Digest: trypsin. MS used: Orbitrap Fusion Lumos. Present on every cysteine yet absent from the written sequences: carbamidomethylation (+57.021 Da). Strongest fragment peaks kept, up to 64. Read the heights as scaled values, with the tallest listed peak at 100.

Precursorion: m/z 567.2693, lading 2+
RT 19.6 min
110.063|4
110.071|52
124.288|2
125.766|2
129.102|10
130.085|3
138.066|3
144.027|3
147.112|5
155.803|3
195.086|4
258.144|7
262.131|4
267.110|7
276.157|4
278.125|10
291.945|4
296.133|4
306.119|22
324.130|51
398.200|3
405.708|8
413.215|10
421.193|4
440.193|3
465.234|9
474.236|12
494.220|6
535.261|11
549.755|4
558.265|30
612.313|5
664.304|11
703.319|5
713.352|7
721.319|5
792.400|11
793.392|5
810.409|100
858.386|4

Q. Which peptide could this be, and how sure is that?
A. EGHPTAQHEK [confident, 99%]

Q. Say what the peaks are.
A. {"110.071": "imm. H", "129.102": "y1-18", "130.085": "y1-17", "147.112": "y1", "195.086": "internal GH", "258.144": "y2-18", "267.110": "internal HE", "276.157": "y2", "296.133": "a3", "306.119": "b3-18", "324.130": "b3", "398.200": "internal PTAQ", "405.708": "y7^2", "413.215": "y3", "465.234": "y8-18^2", "474.236": "y8^2", "494.220": "b9^2", "535.261": "internal PTAQH", "558.265": "parent-18^2", "612.313": "y5", "664.304": "internal PTAQHE", "703.319": "b7-18", "713.352": "y6", "721.319": "b7", "792.400": "y7-18", "793.392": "y7-17", "810.409": "y7", "858.386": "b8"}

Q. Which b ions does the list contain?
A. b3, b7, b8 and b9.

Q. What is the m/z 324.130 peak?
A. m/z 324.130, ion b3, the first 3 residues (EGH), charge 1+.

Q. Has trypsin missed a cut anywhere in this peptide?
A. No missed cleavages.